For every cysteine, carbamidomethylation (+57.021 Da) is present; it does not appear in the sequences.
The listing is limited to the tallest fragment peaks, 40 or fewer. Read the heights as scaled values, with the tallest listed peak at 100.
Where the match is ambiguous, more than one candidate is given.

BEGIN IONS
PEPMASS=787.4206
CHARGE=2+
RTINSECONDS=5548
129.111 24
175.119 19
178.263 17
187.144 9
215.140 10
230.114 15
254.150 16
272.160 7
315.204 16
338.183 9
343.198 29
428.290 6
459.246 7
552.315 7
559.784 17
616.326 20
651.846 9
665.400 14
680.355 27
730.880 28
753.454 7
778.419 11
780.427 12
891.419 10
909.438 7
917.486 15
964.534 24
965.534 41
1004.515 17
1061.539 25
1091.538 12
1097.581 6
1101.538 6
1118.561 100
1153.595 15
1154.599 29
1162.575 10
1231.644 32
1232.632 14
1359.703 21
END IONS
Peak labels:
175.119 → y(1) +R
338.183 → y(2) +Y
552.315 → y(4) +TI
665.400 → y(5) +L
780.427 → y(6) +D
917.486 → y(7) +H
459.246 → y(7)++
1004.515 → y(8) +S
1061.539 → y(9) +G
1118.561 → y(10) +G
559.784 → y(10)++
1231.644 → y(11) +L
616.326 → y(11)++
651.846 → y(12)++ +A
1359.703 → y(13) +G
680.355 → y(13)++
730.880 → y(14)++ +T
215.140 → b(2) +IT
272.160 → b(3) +G
343.198 → b(4) +A
909.438 → b(10)
1101.538 → y(10)-NH3
254.150 → b(3)-H2O
187.144 → a(2)
315.204 → a(4)
778.419 → prec-H2O++
230.114 → internal-TGA
Leading candidate: ITGALGGSHDLTIYR, probability 0.99
Modified residues: none | Elemental formula: C69H112N20O22 | Calculated mass: 1572.8260 Da | Explained intensity: 70% | Backbone bonds with an ion: 13 of 14 | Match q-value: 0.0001 | From protein: Sensory box/GGDEF family protein (RHE_CH02645, Q2K6X0) | Protein's organism: Rhizobium etli | Precursor neutral mass: 1572.827 Da | Residues the ladder does not order: T12-I13

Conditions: The sample under study is from Rhizobium etli CFN 42. Sample conditions: strain: CFN42; material: free-living cells; setting: free-living culture; time: 6 h growth; medium: minimal medium with ammonium chloride and succinate. Proteolytic enzyme: trypsin. Fragment spectra were generated by HCD and measured on LTQ.